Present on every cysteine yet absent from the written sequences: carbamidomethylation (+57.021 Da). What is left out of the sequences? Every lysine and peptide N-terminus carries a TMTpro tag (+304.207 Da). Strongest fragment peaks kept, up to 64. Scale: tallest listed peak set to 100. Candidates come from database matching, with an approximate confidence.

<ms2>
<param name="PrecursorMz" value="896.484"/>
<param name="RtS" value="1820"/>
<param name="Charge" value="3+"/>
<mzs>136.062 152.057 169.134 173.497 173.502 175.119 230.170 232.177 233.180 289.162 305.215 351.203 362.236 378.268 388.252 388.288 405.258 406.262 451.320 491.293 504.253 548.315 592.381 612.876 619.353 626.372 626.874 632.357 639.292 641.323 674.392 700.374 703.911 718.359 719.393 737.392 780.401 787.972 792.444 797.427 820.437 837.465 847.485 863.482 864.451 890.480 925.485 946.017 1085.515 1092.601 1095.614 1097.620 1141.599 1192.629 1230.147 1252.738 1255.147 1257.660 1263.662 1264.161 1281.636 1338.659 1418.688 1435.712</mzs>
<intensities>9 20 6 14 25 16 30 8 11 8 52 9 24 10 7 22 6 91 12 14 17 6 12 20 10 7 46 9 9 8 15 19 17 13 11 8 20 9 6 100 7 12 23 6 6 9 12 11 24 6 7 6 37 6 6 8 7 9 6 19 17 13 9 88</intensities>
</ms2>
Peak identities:
* 175.12 = y1+ +R
* 289.16 = y2+ +N
* 504.25 = y4+ +SQ
* 700.37 = y6+ +PV
* 797.43 = y7+ +P
* 925.49 = y8+ +Q
* 1085.52 = y9+ +C
* 1281.64 = y11+ +PV
* 641.32 = y11++
* 1338.66 = y12+ +G
* 1435.71 = y13+ +P
* 718.36 = y13++
* 1141.60 = y18++
* 406.26 = b1+ +T
* 632.36 = b3+ +PE
* 719.39 = b4+ +S
* 820.44 = b5+ +T
* 1252.74 = b6+ +K
* 626.87 = b6++
* 703.91 = b8++ +PG
* 946.02 = b12++
* 1092.60 = b15++ +PPV
* 780.40 = y7-NH3+
* 1418.69 = y13-NH3+
* 378.27 = a1+
* 792.44 = a5+
* 890.48 = precursor-H2O+++
* 351.20 = internal-PGPV
* 639.29 = internal-PGPVCQ
* 847.49 = internal-PESTK
* 305.22 = tag ion
Likeliest peptide: TPESTKPGPVCQPPVSQNR [99%]
Backbone bonds with an ion: 14 of 18 | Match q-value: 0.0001 | Order taken from the database: P2-E3, P9-V10, P14-V15, S16-Q17

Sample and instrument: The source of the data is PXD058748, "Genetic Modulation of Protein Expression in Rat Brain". This sample is of Rattus norvegicus origin. Recorded for this sample: material: whole brain. Protease: trypsin. Instrument and fragmentation method: Orbitrap Fusion, HCD.